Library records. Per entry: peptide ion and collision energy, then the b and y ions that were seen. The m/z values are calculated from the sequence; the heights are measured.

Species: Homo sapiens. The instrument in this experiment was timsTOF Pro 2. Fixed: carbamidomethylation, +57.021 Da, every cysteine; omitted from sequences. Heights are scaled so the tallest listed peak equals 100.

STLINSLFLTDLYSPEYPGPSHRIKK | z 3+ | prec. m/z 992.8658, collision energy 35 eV
peak 302.171 42.02 "b3"
peak 415.255 67.43 "b4"
peak 510.309 49.12 "y9++"
peak 616.330 53.86 "b6"
peak 729.414 30.76 "b7"
peak 943.992 80.47 "y16++"
peak 989.567 32.54 "b9"
peak 994.515 66.85 "y17++"
peak 1090.614 43.19 "b10"
peak 1124.592 33.13 "y19++"
peak 1181.134 85.79 "y20++"
peak 1205.641 29.00 "b11"
peak 1224.650 62.11 "y21++"
peak 1281.671 100.00 "y22++"
peak 1338.213 38.45 "y23++"
peak 1481.789 37.87 "b13"

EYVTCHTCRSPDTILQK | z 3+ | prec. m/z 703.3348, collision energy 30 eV
peak 293.113 78.91 "b2"
peak 501.340 86.23 "y4"
peak 609.319 97.27 "y10++"
peak 728.372 88.09 "y12++"
peak 753.809 66.06 "b12++"
peak 808.388 35.79 "y13++"
peak 814.467 83.50 "y7"
peak 858.911 49.54 "y14++"
peak 891.367 46.78 "b7"
peak 908.446 59.62 "y15++"
peak 917.417 100.00 "b15++"
peak 981.446 98.14 "b16++"

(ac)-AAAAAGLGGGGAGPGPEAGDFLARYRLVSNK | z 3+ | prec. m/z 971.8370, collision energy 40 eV
peak 256.129 34.94 "b3"
peak 327.166 80.71 "b4"
peak 398.203 100.00 "b5"
peak 455.225 49.39 "b6"
peak 568.309 65.04 "b7"
peak 625.330 71.09 "b8"
peak 682.352 12.05 "b9"
peak 683.901 71.68 "y11++"
peak 867.432 16.26 "b12"
peak 947.003 86.77 "y17++"
peak 995.529 62.06 "y18++"
peak 1024.040 40.97 "y19++"
peak 1035.606 6.63 "y8"
peak 1059.558 34.94 "y20++"
peak 1078.528 90.97 "b15"
peak 1088.069 45.78 "y21++"
peak 1145.090 74.07 "y23++"
peak 1173.601 48.80 "y24++"
peak 1230.143 26.51 "y25++"
peak 1234.127 12.65 "b27++"
peak 1258.654 45.78 "y26++"
peak 1294.172 40.36 "y27++"
peak 1329.691 10.85 "y28++"
peak 1384.199 36.74 "b30++"